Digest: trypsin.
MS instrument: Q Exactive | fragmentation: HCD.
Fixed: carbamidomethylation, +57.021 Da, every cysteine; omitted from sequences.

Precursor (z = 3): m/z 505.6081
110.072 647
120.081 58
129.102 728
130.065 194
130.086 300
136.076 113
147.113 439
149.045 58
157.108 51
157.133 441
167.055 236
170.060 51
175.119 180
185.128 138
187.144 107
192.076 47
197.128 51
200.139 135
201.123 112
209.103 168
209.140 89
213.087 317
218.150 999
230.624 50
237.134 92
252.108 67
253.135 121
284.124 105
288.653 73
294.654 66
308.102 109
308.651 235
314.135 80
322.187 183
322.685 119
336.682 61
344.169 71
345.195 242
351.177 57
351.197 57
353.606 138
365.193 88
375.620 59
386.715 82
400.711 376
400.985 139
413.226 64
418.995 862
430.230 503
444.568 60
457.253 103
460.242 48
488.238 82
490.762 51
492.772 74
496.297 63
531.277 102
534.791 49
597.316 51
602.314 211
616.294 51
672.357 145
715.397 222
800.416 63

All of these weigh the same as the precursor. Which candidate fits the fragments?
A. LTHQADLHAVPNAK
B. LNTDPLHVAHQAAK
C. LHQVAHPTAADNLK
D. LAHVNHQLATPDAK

Chosen: D (LAHVNHQLATPDAK). Matched fragment ions of the b and y series: 2 for A, 2 for B, 1 for C and 16 for D.

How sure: high, 99%
Peak annotations: 147.113 -> y1; 218.150 -> y2; 430.230 -> y4; 531.277 -> y5; 602.314 -> y6; 715.397 -> y7; 490.762 -> y9++; 597.316 -> y11++; 185.128 -> b2; 322.187 -> b3; 672.357 -> b6; 336.682 -> b6++; 800.416 -> b7; 400.711 -> b7++; 457.253 -> b8++; 492.772 -> b9++; 129.102 -> y1-H2O; 130.086 -> y1-NH3; 200.139 -> y2-H2O; 201.123 -> y2-NH3; 413.226 -> y8-H2O++; 157.133 -> a2; 209.103 -> int. AH; 209.140 -> int. HV-CO; 213.087 -> int. PD; 237.134 -> int. HV; 252.108 -> int. NH; 284.124 -> int. PDA; 314.135 -> int. TPD; 351.177 -> int. HVN; 488.238 -> int. HVNH; 110.072 -> immonium H